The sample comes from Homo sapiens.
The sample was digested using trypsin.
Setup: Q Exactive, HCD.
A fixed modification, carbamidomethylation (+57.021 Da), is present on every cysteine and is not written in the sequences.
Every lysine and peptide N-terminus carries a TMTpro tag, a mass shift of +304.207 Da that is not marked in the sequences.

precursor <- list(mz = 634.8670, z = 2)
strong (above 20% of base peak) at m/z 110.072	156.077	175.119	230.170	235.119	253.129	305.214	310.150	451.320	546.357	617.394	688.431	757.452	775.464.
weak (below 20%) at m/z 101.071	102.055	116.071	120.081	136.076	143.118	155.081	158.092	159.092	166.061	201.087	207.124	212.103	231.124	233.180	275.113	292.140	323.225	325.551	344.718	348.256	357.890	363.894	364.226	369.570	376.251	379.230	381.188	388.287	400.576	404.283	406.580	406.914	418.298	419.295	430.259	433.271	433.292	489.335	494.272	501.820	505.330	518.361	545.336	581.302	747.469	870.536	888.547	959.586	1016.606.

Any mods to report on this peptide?
No modification to report.

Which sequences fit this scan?
AGLAASLAGPH, probability 99%

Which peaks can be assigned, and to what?
110.072 -> immonium H, 155.081 -> GP internal, 156.077 -> y1, 235.119 -> y2-H2O, 253.129 -> y2, 292.140 -> y3-H2O, 305.214 -> whole tag, 310.150 -> y3, 348.256 -> a1, 376.251 -> b1, 381.188 -> y4, 433.271 -> b2, 494.272 -> y5, 518.361 -> a3, 546.357 -> b3, 581.302 -> y6, 617.394 -> b4, 688.431 -> b5, 747.469 -> a6, 757.452 -> b6-H2O, 775.464 -> b6, 870.536 -> b7-H2O, 888.547 -> b7, 959.586 -> b8, 1016.606 -> b9

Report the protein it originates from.
Extracellular superoxide dismutase [Cu-Zn] (SOD3, P08294), residues 161 to 171.